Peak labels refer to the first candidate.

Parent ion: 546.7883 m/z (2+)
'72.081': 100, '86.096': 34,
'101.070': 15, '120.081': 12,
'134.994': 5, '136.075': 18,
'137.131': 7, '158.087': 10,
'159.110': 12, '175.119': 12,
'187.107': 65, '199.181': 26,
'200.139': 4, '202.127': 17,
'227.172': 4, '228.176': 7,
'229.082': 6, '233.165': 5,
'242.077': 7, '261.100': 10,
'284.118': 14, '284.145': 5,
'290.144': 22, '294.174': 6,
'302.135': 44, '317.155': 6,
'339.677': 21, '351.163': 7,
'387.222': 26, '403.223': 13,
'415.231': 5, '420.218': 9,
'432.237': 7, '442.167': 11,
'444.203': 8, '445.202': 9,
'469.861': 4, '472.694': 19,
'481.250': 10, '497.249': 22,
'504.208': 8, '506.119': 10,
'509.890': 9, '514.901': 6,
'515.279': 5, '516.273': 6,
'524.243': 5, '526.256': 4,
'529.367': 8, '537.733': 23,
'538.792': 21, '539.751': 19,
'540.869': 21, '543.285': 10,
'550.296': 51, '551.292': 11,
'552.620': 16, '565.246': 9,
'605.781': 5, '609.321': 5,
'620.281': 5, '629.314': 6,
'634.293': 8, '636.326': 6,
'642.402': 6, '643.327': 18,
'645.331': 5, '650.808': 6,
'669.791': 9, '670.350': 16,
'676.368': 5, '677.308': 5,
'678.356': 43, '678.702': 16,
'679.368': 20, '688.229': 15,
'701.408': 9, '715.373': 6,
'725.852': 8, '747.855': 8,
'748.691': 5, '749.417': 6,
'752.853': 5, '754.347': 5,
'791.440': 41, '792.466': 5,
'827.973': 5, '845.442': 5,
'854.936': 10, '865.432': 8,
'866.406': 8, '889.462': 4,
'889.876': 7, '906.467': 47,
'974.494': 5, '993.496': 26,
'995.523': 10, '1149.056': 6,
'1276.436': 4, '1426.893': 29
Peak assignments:
mz,ion
72.081,V immonium
86.096,L/I immonium
101.070,Q immonium
120.081,F immonium
159.110,a2
175.119,y1
187.107,b2
284.118,b3-H2O
290.144,y2
302.135,b3
339.677,y5^2
387.222,y6-H2O^2
403.223,y3
497.249,y8^2
515.279,a5
526.256,b5-NH3
543.285,b5
550.296,y4
678.356,y5
791.440,y6
906.467,y7
993.496,y8
Likeliest peptide: VSDIQFLDR
ID confidence: secure
Other candidates: none
Formula: C48H77N13O16
Monoisotopic mass: 1091.5611 Da
Error: +0.8 ppm
Cleavages seen: 8 of 8
Neutral mass: 1091.562 Da
Residues whose order the peaks leave open: none

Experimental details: organism=Morus alba. Sample conditions: material: suspension culture cells; extract: total protein, phenol extraction, tryptic digest; time: 72 h. Digestion protease: trypsin. How were the spectra acquired? On 6550 iFunnel Q-TOF LC/MS, using CID.